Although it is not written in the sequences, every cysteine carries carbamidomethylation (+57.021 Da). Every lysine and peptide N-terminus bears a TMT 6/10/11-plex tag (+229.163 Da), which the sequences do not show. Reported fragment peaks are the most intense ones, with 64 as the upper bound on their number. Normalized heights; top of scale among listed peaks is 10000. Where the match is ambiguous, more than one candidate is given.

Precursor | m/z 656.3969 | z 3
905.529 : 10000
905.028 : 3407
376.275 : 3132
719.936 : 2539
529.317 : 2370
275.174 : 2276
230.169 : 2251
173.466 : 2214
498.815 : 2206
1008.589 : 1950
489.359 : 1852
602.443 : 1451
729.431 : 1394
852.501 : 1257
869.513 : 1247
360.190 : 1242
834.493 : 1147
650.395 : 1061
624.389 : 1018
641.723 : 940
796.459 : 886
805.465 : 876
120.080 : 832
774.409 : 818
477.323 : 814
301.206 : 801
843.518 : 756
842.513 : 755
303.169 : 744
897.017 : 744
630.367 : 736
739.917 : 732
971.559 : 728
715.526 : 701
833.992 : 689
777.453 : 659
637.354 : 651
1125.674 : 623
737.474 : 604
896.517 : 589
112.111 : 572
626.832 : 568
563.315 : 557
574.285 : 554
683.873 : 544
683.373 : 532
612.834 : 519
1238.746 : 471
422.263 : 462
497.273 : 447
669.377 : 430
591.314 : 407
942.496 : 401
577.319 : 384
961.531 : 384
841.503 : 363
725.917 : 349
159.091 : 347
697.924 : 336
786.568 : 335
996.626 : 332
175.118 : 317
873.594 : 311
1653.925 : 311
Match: not identified

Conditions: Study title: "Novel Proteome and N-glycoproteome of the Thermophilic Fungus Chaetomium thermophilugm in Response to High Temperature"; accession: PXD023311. The sample under study is from Thermochaetoides thermophila. Digestion enzyme: trypsin. For these measurements the instrument was Q Exactive Plus and fragmentation was done by HCD.